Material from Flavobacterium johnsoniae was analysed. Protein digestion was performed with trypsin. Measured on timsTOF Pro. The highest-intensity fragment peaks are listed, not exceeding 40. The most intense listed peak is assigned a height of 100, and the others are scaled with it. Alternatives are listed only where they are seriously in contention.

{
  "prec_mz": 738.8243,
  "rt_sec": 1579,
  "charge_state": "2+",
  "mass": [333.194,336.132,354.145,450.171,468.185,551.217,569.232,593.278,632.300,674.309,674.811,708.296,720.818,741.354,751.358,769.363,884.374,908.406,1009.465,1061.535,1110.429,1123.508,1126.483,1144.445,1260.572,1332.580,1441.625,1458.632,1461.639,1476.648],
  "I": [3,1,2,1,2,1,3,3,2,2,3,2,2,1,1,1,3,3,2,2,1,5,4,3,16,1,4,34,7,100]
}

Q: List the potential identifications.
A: ESHNTSIDMEWK
Confidence: 99%

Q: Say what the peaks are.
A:
333.19	y2
336.13	b3-18
354.15	b3
450.17	b4-18
468.19	b4
551.22	b5-18
569.23	b5
593.28	y4
674.31	y11^2+
708.30	y5
884.37	b8
908.41	y7
1009.47	y8
1123.51	y9
1144.45	b10
1260.57	y10
1476.65	parent

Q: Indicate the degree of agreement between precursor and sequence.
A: The calculated m/z equals 738.8248; accordingly, the error equals -0.7 ppm.